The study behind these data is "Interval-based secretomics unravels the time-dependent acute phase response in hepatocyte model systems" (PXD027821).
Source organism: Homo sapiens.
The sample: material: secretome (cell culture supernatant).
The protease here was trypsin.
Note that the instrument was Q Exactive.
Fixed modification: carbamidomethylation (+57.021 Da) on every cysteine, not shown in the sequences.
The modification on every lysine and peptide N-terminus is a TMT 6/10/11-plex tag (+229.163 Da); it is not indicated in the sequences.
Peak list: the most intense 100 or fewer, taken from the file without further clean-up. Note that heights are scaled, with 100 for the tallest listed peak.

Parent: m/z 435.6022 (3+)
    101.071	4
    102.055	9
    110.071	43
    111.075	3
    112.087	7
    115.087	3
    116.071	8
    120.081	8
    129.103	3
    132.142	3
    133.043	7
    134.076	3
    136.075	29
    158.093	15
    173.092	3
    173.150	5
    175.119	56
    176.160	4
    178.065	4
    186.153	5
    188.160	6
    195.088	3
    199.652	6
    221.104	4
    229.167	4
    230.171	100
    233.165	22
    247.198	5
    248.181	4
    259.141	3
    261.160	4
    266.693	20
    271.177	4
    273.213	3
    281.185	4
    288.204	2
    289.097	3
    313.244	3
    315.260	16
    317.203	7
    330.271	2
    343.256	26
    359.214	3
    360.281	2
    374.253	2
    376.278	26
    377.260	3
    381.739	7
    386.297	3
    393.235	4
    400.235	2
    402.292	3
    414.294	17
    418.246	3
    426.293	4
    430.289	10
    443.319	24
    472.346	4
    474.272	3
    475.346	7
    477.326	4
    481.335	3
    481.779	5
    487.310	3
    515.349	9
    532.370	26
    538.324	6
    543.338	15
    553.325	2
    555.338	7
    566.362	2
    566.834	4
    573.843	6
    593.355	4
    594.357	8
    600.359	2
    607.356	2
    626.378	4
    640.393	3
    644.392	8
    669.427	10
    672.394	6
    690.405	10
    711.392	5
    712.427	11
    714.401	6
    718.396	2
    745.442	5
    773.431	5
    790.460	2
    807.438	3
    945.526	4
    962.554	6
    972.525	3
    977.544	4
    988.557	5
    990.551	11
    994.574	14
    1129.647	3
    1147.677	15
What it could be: {"LAETEKR": "99%"}
Mass error: -1.4 ppm
Share of listed intensity explained: 39%
Source protein: Rabankyrin-5 (ANKFY1, Q9P2R3)
Protein positions: 27-33
Taxon: Homo sapiens
Precursor neutral mass: 1303.785 Da
Annotation:
230.171,tag ion
175.119,y1
343.256,b1
266.693,y2^2+
414.294,b2
315.260,a1
543.338,b3
158.093,y1-NH3
515.349,a3
102.055,immonium E
644.392,b4
381.739,y4^2+
112.087,immonium R-NH3
962.554,y6
481.779,y6^2+
745.442,y4-NH3
773.431,b5
945.526,y6-NH3
626.378,b4-H2O
386.297,a2